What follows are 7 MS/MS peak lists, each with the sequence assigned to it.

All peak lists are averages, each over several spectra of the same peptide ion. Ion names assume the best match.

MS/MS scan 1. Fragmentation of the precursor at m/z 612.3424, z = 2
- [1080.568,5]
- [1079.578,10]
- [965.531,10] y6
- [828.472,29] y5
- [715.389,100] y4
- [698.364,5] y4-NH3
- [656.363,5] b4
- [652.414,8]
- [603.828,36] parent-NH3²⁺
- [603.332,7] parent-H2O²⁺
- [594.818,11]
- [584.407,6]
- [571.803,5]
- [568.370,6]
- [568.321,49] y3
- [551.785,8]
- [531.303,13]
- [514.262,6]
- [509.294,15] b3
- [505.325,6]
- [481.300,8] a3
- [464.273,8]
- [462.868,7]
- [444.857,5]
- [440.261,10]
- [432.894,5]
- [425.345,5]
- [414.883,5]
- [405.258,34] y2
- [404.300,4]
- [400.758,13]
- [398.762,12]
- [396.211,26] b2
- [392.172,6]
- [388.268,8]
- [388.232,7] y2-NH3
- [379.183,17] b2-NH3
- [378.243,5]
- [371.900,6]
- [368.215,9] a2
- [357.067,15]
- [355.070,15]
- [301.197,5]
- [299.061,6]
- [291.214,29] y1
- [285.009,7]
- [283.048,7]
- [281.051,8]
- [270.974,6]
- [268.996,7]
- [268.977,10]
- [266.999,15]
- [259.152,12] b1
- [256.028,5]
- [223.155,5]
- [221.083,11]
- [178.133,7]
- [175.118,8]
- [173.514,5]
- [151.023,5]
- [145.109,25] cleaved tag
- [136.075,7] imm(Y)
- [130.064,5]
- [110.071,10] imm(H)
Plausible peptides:
* (+144.10)-NHIFYNK(+144.10) | 99%

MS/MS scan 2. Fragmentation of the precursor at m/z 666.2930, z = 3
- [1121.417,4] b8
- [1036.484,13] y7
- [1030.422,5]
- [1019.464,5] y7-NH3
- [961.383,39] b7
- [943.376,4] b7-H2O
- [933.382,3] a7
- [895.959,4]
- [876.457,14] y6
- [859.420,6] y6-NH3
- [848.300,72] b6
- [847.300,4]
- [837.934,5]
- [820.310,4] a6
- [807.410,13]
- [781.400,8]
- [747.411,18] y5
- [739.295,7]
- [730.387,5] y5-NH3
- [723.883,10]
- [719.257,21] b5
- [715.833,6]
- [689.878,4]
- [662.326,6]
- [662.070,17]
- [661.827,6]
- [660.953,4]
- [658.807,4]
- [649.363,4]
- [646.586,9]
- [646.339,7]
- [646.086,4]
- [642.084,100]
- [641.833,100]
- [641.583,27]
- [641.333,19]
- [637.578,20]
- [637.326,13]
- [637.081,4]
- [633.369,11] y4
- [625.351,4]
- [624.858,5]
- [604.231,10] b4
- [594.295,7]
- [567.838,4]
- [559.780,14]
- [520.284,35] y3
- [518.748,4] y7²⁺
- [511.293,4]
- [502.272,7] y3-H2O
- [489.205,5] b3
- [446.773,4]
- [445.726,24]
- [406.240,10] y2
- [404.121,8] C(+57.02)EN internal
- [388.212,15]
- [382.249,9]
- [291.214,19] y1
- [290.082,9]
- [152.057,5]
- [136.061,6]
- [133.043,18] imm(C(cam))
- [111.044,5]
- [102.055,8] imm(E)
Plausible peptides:
* (+144.10)-NDDDDEIC(+57.02)ENLNDK(+144.10) | 99%

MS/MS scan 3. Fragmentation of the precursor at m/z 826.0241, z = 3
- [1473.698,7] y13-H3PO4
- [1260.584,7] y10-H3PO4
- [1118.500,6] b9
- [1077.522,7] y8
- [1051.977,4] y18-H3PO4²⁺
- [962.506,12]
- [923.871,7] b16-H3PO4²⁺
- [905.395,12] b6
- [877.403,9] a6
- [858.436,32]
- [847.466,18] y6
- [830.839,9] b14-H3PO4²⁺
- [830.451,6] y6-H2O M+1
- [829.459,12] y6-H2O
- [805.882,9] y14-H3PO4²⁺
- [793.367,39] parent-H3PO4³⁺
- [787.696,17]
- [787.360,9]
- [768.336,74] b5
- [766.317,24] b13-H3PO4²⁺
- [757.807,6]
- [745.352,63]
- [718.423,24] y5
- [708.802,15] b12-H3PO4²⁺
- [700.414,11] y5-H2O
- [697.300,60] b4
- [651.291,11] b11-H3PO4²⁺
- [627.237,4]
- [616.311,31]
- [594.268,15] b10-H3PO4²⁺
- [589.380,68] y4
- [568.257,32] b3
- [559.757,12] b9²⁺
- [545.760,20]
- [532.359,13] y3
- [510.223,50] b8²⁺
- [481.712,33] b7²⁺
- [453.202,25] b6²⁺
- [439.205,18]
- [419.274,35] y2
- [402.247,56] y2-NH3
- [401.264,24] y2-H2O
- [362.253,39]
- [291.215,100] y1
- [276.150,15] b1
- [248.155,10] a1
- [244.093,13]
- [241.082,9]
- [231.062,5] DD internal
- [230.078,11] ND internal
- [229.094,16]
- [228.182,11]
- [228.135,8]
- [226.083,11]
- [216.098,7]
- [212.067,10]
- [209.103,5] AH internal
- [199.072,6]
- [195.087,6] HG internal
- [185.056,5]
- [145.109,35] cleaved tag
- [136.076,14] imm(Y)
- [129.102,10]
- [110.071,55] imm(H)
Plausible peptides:
* (+144.10)-MYEEAHGGVS(+79.97)NDDEEGIQK(+144.10) | 99%

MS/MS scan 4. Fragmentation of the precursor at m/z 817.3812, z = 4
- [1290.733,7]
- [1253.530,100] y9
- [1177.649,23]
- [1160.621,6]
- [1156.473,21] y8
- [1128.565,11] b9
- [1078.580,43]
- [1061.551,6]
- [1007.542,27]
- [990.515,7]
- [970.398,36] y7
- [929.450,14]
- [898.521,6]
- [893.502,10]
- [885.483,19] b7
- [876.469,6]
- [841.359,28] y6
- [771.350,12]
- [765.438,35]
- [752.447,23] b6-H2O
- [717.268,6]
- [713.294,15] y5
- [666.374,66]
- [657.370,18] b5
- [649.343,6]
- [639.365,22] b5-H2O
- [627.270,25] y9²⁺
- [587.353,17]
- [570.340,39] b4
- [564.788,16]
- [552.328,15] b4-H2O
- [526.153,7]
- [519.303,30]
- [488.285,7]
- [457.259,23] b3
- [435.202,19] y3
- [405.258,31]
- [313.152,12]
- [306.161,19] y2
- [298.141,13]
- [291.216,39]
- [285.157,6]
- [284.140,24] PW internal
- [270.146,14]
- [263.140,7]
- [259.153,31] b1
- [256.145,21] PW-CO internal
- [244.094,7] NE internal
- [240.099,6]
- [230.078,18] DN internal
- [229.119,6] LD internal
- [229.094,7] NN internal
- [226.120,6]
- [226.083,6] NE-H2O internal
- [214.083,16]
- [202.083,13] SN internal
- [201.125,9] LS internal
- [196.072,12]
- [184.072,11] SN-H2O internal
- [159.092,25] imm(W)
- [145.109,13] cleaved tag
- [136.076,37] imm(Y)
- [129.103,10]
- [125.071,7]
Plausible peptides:
* (+144.10)-NPTLSLDNESNNDASALLPWEQYDEMR | 99%

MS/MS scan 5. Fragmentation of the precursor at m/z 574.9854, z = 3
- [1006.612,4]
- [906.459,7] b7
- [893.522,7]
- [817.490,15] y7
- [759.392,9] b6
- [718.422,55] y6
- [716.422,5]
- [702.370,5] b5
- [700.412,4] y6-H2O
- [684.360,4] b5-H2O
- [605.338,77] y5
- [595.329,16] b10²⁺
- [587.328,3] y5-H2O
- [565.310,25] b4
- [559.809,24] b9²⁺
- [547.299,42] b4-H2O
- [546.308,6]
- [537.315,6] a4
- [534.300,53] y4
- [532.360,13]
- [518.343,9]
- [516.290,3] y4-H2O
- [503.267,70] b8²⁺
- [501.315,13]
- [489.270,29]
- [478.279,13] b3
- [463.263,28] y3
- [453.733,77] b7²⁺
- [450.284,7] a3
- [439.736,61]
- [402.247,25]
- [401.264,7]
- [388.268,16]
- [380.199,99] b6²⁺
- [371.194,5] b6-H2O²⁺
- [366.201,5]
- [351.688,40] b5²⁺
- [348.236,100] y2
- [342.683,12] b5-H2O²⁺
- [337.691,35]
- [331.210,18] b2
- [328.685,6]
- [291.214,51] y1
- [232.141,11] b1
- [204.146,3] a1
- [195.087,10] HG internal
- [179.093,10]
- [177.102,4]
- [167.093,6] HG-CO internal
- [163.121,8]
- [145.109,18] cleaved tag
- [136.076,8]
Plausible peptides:
* (+144.10)-SVFSHGFVLAADGK(+144.10) | 99%

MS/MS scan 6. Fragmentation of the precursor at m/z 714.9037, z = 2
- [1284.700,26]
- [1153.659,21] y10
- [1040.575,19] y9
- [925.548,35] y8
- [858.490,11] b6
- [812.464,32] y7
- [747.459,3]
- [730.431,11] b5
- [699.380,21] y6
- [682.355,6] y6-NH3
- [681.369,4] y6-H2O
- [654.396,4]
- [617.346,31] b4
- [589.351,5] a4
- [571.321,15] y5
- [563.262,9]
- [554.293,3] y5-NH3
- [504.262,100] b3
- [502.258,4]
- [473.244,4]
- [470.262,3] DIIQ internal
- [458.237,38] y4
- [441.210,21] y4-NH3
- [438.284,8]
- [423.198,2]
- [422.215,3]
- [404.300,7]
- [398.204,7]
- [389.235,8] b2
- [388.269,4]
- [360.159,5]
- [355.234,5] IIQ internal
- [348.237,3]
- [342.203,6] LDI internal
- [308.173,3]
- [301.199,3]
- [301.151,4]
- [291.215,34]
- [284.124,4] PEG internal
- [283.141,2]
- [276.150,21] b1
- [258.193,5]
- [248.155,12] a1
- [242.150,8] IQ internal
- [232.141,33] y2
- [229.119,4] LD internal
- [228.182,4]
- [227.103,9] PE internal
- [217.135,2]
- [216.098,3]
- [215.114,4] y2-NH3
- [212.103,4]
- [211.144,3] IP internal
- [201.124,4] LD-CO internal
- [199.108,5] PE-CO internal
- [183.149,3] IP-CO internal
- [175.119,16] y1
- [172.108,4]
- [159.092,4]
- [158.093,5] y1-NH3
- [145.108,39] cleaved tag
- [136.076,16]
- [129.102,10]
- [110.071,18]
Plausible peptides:
* (+144.10)-MLDIIQIPEGR | 99%

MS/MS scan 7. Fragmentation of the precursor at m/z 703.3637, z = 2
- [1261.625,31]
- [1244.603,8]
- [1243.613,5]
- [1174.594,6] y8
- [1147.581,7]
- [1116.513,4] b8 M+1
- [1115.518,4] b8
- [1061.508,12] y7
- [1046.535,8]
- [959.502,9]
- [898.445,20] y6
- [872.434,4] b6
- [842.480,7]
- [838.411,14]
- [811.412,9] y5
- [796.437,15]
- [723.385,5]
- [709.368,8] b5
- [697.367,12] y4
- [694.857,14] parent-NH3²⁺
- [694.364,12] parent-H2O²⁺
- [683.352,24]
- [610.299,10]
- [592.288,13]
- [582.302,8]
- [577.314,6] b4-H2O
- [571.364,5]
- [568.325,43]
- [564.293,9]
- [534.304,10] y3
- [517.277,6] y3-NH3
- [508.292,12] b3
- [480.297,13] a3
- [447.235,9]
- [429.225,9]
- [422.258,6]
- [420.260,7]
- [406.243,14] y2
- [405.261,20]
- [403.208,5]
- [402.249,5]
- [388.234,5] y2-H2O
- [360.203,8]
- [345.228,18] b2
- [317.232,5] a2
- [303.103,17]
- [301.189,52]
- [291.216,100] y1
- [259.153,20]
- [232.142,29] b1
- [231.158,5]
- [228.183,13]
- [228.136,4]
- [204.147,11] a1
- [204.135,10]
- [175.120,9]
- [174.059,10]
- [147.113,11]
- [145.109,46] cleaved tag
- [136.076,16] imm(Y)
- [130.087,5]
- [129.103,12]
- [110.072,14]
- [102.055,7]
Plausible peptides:
* (+144.10)-SLYSNYQDK(+144.10) | 99%

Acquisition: This sample is of Plasmodium falciparum origin. MS/MS fragmentation: HCD.